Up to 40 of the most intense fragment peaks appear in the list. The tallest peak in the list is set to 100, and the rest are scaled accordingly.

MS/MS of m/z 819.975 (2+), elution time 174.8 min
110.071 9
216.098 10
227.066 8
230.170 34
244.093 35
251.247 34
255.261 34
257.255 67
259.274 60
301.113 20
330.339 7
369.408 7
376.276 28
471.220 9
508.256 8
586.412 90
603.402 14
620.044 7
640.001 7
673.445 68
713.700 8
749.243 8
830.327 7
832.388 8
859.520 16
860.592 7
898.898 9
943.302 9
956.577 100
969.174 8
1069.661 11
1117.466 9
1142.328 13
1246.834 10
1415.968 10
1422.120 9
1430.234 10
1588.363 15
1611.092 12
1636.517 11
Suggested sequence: NEGLGVLPWSPLK(tmt)
Probability correct: 99%
Alternatives: n/a
Theoretical neutral mass: 1637.9344 Da
Cleavages seen: 9 of 12
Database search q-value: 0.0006
Ion assignments: y6 at 956.577, y3 at 586.412, y4 at 673.445, b2 at 244.093, tag ion at 230.170, y1 at 376.276, b3 at 301.113, y5 at 859.520, y7 at 1069.661, a2 at 216.098, b5 at 471.220, b2-17 at 227.066

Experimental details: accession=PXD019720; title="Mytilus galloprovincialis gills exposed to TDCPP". The sample derives from Mytilus galloprovincialis. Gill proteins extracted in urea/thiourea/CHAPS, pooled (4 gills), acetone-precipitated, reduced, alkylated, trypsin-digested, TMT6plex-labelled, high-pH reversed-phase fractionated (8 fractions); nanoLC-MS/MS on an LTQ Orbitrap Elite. Experimental condition: run type: fraction series; material: gills; mixed conditions: control, solvent control (acetone) and TDCPP 10 µg/L at 7 and 28 days; extract: high pH reversed-phase peptide fraction; fraction: fraction 6. The enzyme used for digestion was trypsin. The instrument was LTQ Orbitrap Elite.